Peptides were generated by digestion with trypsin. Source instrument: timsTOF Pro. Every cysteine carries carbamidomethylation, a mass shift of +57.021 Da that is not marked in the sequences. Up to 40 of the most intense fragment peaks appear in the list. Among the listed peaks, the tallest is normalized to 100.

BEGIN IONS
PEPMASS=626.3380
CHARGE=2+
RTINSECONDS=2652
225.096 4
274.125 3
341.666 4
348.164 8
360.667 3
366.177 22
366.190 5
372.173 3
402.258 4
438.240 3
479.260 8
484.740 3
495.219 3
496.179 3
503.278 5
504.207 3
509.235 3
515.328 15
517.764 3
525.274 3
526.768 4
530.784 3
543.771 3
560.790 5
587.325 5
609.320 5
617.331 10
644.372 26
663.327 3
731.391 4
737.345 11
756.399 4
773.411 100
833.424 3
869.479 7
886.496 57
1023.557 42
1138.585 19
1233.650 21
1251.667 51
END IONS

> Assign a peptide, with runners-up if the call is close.
- LDHLEELNLR	99%

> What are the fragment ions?
y6 773.411; y7 886.496; precursor 1251.667; y8 1023.557; y5 644.372; b3 366.177; y9 1138.585; y4 515.328; b6 737.345; precursor-H2O 2+ 617.331; b3-H2O 348.164; b4 479.260; y7-NH3 869.479; y8-H2O 2+ 503.278; y9-H2O 2+ 560.790; internal DHLE 495.219; internal LEE 372.173; internal HLEE 509.235

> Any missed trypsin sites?
Zero.

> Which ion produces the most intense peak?
The ion at m/z 773.411 is y6, corresponding to the last 6 residues (EELNLR), charge 1+.

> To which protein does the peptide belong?
Carboxypeptidase N subunit 2 isoform X1 (LOC113039234, A0A6P6IYT9, Carassius auratus), residues 249 to 258 (not unique: other genes encoding it, 3).